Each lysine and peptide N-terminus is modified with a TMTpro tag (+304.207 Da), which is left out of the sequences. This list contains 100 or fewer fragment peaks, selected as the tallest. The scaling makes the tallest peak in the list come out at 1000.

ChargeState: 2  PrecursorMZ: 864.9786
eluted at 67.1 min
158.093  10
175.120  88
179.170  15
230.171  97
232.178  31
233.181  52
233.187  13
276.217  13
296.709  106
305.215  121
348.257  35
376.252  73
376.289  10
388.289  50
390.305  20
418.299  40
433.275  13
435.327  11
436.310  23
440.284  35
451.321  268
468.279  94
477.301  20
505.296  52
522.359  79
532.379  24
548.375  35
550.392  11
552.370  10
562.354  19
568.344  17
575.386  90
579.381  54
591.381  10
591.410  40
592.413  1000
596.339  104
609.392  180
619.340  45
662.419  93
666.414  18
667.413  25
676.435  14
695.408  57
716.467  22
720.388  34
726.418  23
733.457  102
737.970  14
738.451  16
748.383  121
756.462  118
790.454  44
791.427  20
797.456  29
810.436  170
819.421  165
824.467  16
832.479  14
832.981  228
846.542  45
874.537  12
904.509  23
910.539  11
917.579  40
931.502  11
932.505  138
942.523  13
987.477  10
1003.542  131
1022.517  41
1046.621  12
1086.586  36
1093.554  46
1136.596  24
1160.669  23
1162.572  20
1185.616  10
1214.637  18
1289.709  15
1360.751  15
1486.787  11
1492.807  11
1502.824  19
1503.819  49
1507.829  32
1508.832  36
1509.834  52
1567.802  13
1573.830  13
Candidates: {"AENEALAM[Oxidation]QK": "99%"}
PTMs: oxidation on M8
Explained intensity: 38%
Cleavages seen: 9 of 9
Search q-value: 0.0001
Protein match: B-cell receptor-associated protein 31 (Bcap31, Q61335)
Position in protein: 204-213
Organism: Mus musculus
Precursor neutral mass: 1727.943 Da
Assigned peaks: {"y1": 451.321, "parent-CH4SO++": 832.981, "b5": 819.421, "b6": 932.505, "b7": 1003.542, "cleaved tag": 305.215, "b4": 748.383, "y4-CH4SO": 733.457, "y3-CH4SO": 662.419, "b1": 376.252, "y2": 579.381, "b2": 505.296, "b3": 619.340, "y5-CH4SO": 846.542, "y6-CH4SO": 917.579, "b8-CH4SO": 1086.586, "a1": 348.257, "a4": 720.388, "y4": 797.456, "a6": 904.509, "y8-CH4SO": 1160.669, "y3": 726.418, "a5": 791.427, "a2": 477.301, "y2-NH3": 562.354, "b9-CH4SO": 1214.637, "y9-CH4SO": 1289.709, "y7-CH4SO": 1046.621, "y5": 910.539}

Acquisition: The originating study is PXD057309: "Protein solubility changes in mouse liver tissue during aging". Material from Mus musculus was analysed. Conditions of this sample: run type: fraction series; material: liver; fraction: 31. Protein cleavage by trypsin. The instrument in this experiment was Orbitrap Exploris 480; ions were fragmented by HCD.